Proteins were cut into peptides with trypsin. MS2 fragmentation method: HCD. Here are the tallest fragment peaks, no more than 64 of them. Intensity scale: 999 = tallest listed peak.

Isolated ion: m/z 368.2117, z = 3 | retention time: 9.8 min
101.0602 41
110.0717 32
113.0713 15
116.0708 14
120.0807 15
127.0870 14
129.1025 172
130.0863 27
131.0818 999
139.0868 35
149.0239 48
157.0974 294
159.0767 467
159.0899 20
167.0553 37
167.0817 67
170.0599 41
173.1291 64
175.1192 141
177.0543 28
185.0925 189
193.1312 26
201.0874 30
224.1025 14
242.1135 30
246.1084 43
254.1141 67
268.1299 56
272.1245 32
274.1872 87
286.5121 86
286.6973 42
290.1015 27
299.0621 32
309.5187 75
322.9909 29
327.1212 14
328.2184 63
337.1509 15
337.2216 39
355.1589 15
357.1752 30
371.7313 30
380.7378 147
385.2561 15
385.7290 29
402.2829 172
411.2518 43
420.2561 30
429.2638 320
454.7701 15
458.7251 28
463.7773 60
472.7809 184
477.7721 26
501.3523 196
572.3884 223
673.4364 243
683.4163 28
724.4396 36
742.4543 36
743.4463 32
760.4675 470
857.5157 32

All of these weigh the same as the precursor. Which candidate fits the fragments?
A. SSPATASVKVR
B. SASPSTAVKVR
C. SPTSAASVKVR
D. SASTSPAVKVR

The peptide is SASPSTAVKVR (B). Matching b and y ions: 7 for A, 15 for B, 5 for C and 11 for D.

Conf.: secure, 99%
Ions assigned: 175.1192 [y1 +R]; 274.1872 [y2 +V]; 402.2829 [y3 +K]; 501.3523 [y4 +V]; 572.3884 [y5 +A]; 286.6973 [y5^2]; 673.4364 [y6 +T]; 337.2216 [y6^2]; 760.4675 [y7 +S]; 380.7378 [y7^2]; 857.5157 [y8 +P]; 429.2638 [y8^2]; 286.5121 [y8^3]; 472.7809 [y9^2 +S]; 159.0767 [b2 +SA]; 246.1084 [b3 +S]; 385.2561 [y3-NH3]; 193.1312 [y3-NH3^2]; 328.2184 [y6-H2O^2]; 742.4543 [y7-H2O]; 743.4463 [y7-NH3]; 371.7313 [y7-H2O^2]; 420.2561 [y8-H2O^2]; 463.7773 [y9-H2O^2]; 131.0818 [a2]; 157.0974 [internal SP-CO]; 167.0817 [internal SP-H2O]; 185.0925 [internal SP]; 254.1141 [internal SPS-H2O]; 272.1245 [internal SPS]; 357.1752 [internal PSTA]